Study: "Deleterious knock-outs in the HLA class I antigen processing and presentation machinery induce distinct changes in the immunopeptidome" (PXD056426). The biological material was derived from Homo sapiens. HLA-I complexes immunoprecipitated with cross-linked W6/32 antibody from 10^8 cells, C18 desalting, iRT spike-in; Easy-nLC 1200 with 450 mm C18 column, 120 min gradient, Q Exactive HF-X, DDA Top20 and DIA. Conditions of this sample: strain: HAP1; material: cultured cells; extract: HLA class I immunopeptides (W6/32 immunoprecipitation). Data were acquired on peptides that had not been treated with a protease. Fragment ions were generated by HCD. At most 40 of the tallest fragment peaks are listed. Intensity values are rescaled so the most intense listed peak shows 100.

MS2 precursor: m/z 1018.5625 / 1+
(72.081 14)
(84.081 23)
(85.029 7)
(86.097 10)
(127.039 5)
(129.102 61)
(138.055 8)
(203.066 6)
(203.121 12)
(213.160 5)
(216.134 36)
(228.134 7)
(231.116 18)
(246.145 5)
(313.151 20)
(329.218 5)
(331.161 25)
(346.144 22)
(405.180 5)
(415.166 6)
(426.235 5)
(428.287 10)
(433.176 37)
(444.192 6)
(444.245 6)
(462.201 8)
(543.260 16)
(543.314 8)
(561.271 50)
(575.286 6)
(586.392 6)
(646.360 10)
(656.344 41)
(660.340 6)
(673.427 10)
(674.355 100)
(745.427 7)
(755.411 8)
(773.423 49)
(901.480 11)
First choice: VMDSKIVQV, 0.99
Chemical formula: C44H79N11O14S
Measured neutral mass: 1017.555 Da
Order not shown by the fragments: V1-M2
Marked peaks:
246.145	y2
586.392	y5
673.427	y6
231.116	b2
346.144	b3
433.176	b4
561.271	b5
674.355	b6
773.423	b7
901.480	b8
228.134	y2-H2O
415.166	b4-H2O
543.260	b5-H2O
656.344	b6-H2O
755.411	b7-H2O
203.121	a2
405.180	a4
646.360	a6
745.427	a7
203.066	internal DS
213.160	internal IV
216.134	internal SK
313.151	internal DSK-H2O
329.218	internal SKI
331.161	internal DSK
428.287	internal SKIV
444.245	internal DSKI
462.201	internal MDSK
72.081	imm V
84.081	imm K-NH3
86.097	imm L/I